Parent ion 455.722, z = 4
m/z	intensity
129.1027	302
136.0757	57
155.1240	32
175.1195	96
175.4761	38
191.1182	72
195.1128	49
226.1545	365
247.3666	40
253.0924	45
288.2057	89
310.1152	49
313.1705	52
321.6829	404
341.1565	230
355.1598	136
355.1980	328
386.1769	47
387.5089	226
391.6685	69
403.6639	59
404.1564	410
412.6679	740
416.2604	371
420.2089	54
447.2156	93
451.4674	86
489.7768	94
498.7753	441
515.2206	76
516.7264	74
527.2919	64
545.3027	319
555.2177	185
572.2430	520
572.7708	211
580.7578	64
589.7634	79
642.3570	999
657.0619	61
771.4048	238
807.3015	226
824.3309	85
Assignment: (+43.01)-RGEEGHDPKEPEQLR
Estimated confidence: 99%
Molecular formula: C74H118N26O28
Calculated mass: 1818.8609 Da
Share of listed intensity explained: 81%
Protein's organism: Homo sapiens
Identified fragments: 175.1195 [y1]; 226.1545 [internal PK]; 253.0924 [internal HD]; 288.2057 [y2]; 310.1152 [internal GHD]; 313.1705 [y5-NH3++]; 321.6829 [y5++]; 355.1598 [b6++]; 355.1980 [internal PKE]; 386.1769 [b3]; 403.6639 [b7-H2O++]; 404.1564 [b7-NH3++]; 412.6679 [b7++]; 416.2604 [y3]; 451.4674 [precursor-NH3++++]; 489.7768 [y8-H2O++]; 498.7753 [y8++]; 515.2206 [b4]; 516.7264 [b9-NH3++]; 527.2919 [y4-H2O]; 545.3027 [y4]; 555.2177 [b5-NH3]; 572.2430 [b5]; 580.7578 [b10-H2O++]; 589.7634 [b10++]; 642.3570 [y5]; 771.4048 [y6]; 807.3015 [b7-NH3]; 824.3309 [b7]

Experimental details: The sample was taken from Homo sapiens. The sample: run type: fraction series; strain: Hep3B; material: cells; health: hepatocellular carcinoma; method: Q Exactive, data-dependent LC-MS/MS; fraction: fraction 14. Ions fragmented via HCD.